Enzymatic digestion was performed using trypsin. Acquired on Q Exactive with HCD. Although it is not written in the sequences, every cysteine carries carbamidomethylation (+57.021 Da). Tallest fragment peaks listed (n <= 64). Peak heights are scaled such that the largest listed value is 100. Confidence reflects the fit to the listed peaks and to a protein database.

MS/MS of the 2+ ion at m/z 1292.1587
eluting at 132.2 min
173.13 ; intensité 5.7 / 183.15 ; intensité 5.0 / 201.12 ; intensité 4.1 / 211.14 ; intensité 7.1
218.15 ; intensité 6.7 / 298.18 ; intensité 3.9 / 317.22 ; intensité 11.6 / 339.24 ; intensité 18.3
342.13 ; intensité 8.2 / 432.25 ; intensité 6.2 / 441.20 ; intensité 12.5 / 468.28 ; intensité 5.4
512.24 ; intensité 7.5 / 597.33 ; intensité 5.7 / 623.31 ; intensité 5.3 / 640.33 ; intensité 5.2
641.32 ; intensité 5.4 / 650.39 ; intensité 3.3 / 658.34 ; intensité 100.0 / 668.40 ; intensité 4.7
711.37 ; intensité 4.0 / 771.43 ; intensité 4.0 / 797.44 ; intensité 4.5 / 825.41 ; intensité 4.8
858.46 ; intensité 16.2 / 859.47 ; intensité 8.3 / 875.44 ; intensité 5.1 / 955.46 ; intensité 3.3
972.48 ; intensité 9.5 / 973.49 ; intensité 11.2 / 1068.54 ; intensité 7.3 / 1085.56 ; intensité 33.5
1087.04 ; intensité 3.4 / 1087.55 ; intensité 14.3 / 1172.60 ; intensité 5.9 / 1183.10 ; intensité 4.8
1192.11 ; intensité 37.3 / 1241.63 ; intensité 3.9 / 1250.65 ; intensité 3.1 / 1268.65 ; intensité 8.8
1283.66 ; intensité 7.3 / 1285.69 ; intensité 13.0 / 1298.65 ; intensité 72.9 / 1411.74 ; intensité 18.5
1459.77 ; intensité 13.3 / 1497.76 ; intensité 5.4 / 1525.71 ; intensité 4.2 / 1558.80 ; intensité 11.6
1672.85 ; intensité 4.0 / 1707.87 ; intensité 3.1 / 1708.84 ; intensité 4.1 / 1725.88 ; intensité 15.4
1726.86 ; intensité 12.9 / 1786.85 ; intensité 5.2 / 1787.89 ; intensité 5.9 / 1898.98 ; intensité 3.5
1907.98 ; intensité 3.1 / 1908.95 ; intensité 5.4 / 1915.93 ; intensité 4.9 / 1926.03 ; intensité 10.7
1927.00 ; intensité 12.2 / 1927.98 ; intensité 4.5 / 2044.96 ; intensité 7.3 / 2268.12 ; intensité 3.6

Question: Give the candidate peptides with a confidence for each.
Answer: TVPLKEENNFLPDLDSIPEDVAK (0.99)

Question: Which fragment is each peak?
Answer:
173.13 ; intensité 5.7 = a2 / 183.15 ; intensité 5.0 = int(PL-28) / 201.12 ; intensité 4.1 = b2 / 211.14 ; intensité 7.1 = int(PL)
218.15 ; intensité 6.7 = y2 / 298.18 ; intensité 3.9 = b3 / 317.22 ; intensité 11.6 = y3 / 339.24 ; intensité 18.3 = int(PLK)
342.13 ; intensité 8.2 = int(PED) / 432.25 ; intensité 6.2 = y4 / 441.20 ; intensité 12.5 = int(PDLD) / 468.28 ; intensité 5.4 = int(PLKE)
512.24 ; intensité 7.5 = int(PEDVA) / 597.33 ; intensité 5.7 = int(PLKEE) / 623.31 ; intensité 5.3 = unknown / 640.33 ; intensité 5.2 = y6-18
641.32 ; intensité 5.4 = y6-17 / 650.39 ; intensité 3.3 = b6-18 / 658.34 ; intensité 100.0 = y6 / 668.40 ; intensité 4.7 = b6
711.37 ; intensité 4.0 = int(PLKEEN) / 771.43 ; intensité 4.0 = y7 / 797.44 ; intensité 4.5 = b7 / 825.41 ; intensité 4.8 = unknown
858.46 ; intensité 16.2 = y8 / 859.47 ; intensité 8.3 = unknown / 875.44 ; intensité 5.1 = unknown / 955.46 ; intensité 3.3 = unknown
972.48 ; intensité 9.5 = unknown / 973.49 ; intensité 11.2 = y9 / 1068.54 ; intensité 7.3 = y10-18 / 1085.56 ; intensité 33.5 = unknown
1087.04 ; intensité 3.4 = y19^2+ / 1087.55 ; intensité 14.3 = unknown / 1172.60 ; intensité 5.9 = b10 / 1183.10 ; intensité 4.8 = y21-18^2+
1192.11 ; intensité 37.3 = y21^2+ / 1241.63 ; intensité 3.9 = y22^2+ / 1250.65 ; intensité 3.1 = unknown / 1268.65 ; intensité 8.8 = b11-17
1283.66 ; intensité 7.3 = p-17^2+ / 1285.69 ; intensité 13.0 = b11 / 1298.65 ; intensité 72.9 = y12 / 1411.74 ; intensité 18.5 = y13
1459.77 ; intensité 13.3 = unknown / 1497.76 ; intensité 5.4 = b13 / 1525.71 ; intensité 4.2 = unknown / 1558.80 ; intensité 11.6 = y14
1672.85 ; intensité 4.0 = y15 / 1707.87 ; intensité 3.1 = b15-18 / 1708.84 ; intensité 4.1 = b15-17 / 1725.88 ; intensité 15.4 = b15
1726.86 ; intensité 12.9 = unknown / 1786.85 ; intensité 5.2 = unknown / 1787.89 ; intensité 5.9 = unknown / 1898.98 ; intensité 3.5 = unknown
1907.98 ; intensité 3.1 = b17-18 / 1908.95 ; intensité 5.4 = b17-17 / 1915.93 ; intensité 4.9 = y17 / 1926.03 ; intensité 10.7 = unknown
1927.00 ; intensité 12.2 = unknown / 1927.98 ; intensité 4.5 = unknown / 2044.96 ; intensité 7.3 = y18 / 2268.12 ; intensité 3.6 = y20-18

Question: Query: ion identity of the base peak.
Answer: m/z 658.34 = y6; the last 6 residues (PEDVAK), charge 1+.

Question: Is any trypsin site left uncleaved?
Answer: 1 found, after K5.

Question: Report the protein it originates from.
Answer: LL-diaminopimelate aminotransferase (dapL, O66630), residues 143 to 165.

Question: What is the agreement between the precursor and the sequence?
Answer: Referenced to the computed m/z of 1292.1631, the error is -3.4 ppm.